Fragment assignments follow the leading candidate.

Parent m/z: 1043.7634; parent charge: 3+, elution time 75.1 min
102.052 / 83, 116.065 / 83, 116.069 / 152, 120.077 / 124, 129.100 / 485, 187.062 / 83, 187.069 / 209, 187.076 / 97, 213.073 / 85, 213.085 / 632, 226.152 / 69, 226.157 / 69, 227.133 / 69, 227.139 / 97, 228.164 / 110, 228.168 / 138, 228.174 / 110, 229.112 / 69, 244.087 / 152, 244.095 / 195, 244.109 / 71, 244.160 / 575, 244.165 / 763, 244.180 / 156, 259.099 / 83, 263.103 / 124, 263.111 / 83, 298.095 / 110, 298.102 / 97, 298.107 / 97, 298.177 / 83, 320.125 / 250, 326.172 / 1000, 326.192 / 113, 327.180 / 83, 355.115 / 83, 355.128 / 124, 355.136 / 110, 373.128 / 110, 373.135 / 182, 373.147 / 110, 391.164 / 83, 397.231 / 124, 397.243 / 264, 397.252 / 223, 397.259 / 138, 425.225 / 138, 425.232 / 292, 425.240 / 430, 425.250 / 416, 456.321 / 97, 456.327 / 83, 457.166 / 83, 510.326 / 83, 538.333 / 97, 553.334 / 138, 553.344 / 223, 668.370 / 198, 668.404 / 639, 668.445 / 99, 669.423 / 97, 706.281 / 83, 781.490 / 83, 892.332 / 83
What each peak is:
- y1 +P, 116.069
- y2 +K, 244.165
- y4 +LV, 456.321
- y6 +PD, 668.404
- y7 +L, 781.490
- b2 +FD, 263.103
- b3 +G, 320.125
- b4 +A, 391.164
- b7 +EGE, 706.281
- b9 +GE, 892.332
- y2-H2O, 226.157
- y2-NH3, 227.139
- y5-H2O, 553.334
- y6-NH3^2, 326.192
- b4-H2O, 373.147
- internal-DGA, 244.095
- internal-LPD, 326.172
- internal-NEE-H2O, 355.128
- internal-NEE, 373.135
- internal-PDLV, 425.240
Best hit: FDGAEGEGEGEGEGEEDS(+79.97)DNEELPDLVKP
Assignment confidence: 0.90
Matched intensity: 41%
Backbone bonds with an ion: 10 of 28
From protein: Uncharacterized protein (CHLRE_07g341550v5, A8ITQ1)
Protein positions: 187-215
Species: Chlamydomonas reinhardtii

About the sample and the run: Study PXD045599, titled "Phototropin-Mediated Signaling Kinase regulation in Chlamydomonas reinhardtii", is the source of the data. Sample species: Chlamydomonas reinhardtii. Phosphoproteomics of Chlamydomonas reinhardtii wild type and phototropin mutant cells to find kinases in the phototropin signaling pathway. Cells were dark acclimated and then exposed to blue light. Digestion enzyme: trypsin. Spectra from TripleTOF 5600.